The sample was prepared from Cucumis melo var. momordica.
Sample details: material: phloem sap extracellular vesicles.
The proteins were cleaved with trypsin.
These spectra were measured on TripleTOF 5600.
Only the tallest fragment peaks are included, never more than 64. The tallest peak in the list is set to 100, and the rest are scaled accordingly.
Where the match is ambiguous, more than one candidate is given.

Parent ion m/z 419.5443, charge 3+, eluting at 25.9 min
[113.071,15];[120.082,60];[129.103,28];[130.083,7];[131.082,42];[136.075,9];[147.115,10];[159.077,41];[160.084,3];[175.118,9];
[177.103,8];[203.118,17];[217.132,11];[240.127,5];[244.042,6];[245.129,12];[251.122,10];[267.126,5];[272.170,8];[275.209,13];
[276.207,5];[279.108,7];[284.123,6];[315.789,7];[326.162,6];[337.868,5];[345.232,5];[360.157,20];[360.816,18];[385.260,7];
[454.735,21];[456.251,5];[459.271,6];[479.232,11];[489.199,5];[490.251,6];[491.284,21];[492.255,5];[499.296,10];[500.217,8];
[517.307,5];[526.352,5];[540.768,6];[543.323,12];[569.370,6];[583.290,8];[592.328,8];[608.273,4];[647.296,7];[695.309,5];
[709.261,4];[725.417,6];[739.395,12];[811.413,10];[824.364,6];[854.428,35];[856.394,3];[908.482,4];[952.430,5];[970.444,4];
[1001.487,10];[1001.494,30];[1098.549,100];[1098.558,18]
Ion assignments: F immonium 120.082, y1-H2O 129.103, a2 131.082, y1 147.115, b2 159.077, internal PF-CO 217.132, internal PF 245.129, y2 275.209, internal PFD 360.157, y4 491.284, b5-H2O 500.217, y9-H2O 2+ 540.768, y5 592.328, internal PFDFT 608.273, internal PFDFTS 695.309, y6 739.395, y7 854.428, y8 1001.494, y9 1098.549
Candidate: GTPFDFTSEKK
Confidence: 99%
Alternative assignments: none
Precursor error: +2.1 ppm
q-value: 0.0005